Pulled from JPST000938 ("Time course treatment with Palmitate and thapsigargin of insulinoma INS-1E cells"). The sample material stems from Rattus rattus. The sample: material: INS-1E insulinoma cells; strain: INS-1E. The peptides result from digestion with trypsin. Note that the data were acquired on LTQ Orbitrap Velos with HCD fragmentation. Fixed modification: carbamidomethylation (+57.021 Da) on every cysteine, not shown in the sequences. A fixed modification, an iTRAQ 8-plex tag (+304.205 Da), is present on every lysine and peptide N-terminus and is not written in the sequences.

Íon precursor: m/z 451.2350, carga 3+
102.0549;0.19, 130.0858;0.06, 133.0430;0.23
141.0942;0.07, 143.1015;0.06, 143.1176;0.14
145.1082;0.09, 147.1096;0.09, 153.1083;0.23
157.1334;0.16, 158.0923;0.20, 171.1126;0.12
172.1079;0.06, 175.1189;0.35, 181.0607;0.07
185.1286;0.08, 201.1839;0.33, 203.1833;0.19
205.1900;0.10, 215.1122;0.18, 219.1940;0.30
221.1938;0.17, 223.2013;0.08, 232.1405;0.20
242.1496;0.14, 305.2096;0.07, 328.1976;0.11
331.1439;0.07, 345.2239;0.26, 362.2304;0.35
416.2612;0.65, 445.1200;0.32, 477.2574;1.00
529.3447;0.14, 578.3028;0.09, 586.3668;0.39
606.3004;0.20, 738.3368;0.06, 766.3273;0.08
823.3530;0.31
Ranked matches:
#1 GDECGLALGR (0.99)
Chemical formula: C48[13C]7H94N17[15N]O19S; Error: -2.7 ppm; Explained intensity: 72%; Bond coverage: 9 of 9; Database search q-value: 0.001; Order taken from the database: none
Labelled peaks: 477.2574 (b2+), 416.2612 (y4+), 586.3668 (y6+), 362.2304 (b1+), 175.1189 (y1+), 823.3530 (b5+), 345.2239 (y3+), 133.0430 (immonium C(cam)), 232.1405 (y2+), 606.3004 (b3+), 158.0923 (y1-NH3+), 102.0549 (immonium E), 215.1122 (y2-NH3+), 157.1334 (LA-CO internal), 242.1496 (GLA internal), 143.1176 (GL-CO internal), 529.3447 (y5+), 171.1126 (GL internal), 328.1976 (y3-NH3+), 578.3028 (a3+), 766.3273 (b4+), 185.1286 (LA internal), 305.2096 (cleaved tag), 331.1439 (CGL internal), 738.3368 (a4+)